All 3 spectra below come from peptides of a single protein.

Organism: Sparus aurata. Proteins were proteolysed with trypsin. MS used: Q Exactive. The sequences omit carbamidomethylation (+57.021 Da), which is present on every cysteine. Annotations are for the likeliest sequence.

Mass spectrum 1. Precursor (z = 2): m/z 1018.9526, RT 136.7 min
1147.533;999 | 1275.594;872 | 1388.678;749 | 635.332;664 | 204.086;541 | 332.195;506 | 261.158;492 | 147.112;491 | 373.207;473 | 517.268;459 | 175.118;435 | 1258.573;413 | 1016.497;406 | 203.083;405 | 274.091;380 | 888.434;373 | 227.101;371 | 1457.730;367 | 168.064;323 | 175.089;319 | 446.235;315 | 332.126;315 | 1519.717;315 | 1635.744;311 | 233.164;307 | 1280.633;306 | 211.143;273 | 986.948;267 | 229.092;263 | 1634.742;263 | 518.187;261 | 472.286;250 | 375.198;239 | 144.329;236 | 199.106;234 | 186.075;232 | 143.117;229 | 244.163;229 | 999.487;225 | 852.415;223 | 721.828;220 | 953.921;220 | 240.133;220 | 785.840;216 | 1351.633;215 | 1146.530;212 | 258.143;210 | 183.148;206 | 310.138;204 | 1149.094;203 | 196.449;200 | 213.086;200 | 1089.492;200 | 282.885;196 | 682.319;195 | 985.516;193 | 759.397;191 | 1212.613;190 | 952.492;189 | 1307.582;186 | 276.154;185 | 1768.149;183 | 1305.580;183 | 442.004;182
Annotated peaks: {"y10": 1147.53, "y11": 1275.59, "y12": 1388.68, "y5": 517.27, "y1": 175.12, "y11-NH3": 1258.57, "y9": 1016.50, "b2": 203.08, "y8": 888.43, "a2": 175.09, "y4": 446.24, "b3": 332.13, "y13": 1519.72, "y14 iso1": 1635.74, "y14": 1634.74, "b5": 518.19, "y3": 375.20, "y7": 759.40}
ID: AMEADMLQMQEELAAAER, probability 90%

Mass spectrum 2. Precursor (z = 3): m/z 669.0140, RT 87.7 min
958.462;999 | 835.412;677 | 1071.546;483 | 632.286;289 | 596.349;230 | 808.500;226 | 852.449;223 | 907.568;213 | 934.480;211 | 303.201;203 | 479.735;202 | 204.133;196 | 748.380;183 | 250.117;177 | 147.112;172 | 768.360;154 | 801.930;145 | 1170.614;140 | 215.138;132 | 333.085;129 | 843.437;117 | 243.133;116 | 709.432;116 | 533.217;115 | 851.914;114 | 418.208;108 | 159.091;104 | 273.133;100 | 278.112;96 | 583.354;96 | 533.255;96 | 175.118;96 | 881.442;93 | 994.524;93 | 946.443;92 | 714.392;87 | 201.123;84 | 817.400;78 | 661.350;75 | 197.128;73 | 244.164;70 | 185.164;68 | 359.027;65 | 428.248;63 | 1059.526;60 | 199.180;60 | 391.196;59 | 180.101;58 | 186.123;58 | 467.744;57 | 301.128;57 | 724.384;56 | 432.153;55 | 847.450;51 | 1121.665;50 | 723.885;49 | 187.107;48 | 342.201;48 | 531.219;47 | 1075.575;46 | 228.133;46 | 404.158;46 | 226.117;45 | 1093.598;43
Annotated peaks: {"b8": 958.46, "y8": 835.41, "b9": 1071.55, "y9": 934.48, "y3": 303.20, "b8^2+": 479.74, "y2": 204.13, "y7": 748.38, "y1": 147.11, "b10": 1170.61, "b7": 843.44, "b15^2+": 851.91, "y8^2+": 418.21, "b5": 583.35, "y5": 533.26, "b6": 714.39, "y8-H2O": 817.40, "y6": 661.35, "a2": 199.18, "y2-H2O": 186.12, "y9^2+": 467.74, "y2-NH3": 187.11}
ID: LLRAEMEDLVSSKDDVGK, probability 99%

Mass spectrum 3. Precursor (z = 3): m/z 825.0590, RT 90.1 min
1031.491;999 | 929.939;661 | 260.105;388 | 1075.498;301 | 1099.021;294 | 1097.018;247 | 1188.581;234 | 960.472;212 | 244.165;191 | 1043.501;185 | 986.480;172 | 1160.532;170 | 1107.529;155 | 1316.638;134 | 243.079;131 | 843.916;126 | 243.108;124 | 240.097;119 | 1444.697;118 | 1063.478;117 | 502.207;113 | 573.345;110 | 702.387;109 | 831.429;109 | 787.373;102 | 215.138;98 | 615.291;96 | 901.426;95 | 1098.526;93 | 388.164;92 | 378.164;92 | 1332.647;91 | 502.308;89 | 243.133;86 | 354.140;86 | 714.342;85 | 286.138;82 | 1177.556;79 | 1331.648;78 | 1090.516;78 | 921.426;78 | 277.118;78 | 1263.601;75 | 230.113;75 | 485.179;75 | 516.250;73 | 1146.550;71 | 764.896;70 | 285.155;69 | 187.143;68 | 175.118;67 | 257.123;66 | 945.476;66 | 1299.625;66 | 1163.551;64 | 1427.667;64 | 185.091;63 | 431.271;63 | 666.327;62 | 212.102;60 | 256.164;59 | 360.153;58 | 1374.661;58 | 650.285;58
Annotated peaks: {"y16^2+": 929.94, "b2": 260.11, "y9": 1075.50, "y19-NH3^2+": 1099.02, "y10": 1188.58, "y8": 960.47, "y18^2+": 1043.50, "y17^2+": 986.48, "y19^2+": 1107.53, "y11": 1316.64, "b2-NH3": 243.08, "y14^2+": 843.92, "int QN": 243.11, "y12": 1444.70, "b4": 502.21, "y5": 573.35, "y6": 702.39, "y7": 831.43, "y13^2+": 787.37, "int LE-CO": 215.14, "b5": 615.29, "y15^2+": 901.43, "y19-H2O^2+": 1098.53, "b3": 388.16, "y4": 502.31, "int LE": 243.13, "y12-NH3^2+": 714.34, "int IGD": 286.14, "y16-NH3^2+": 921.43, "b4-NH3": 485.18, "int NIG": 285.16, "int QQ": 257.12, "y12-NH3": 1427.67, "y3": 431.27}
ID: MQQNIGDLEQQLDEEEAARQK, probability 99%

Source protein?
Myosin-9 (MYH9, A0A671YF00).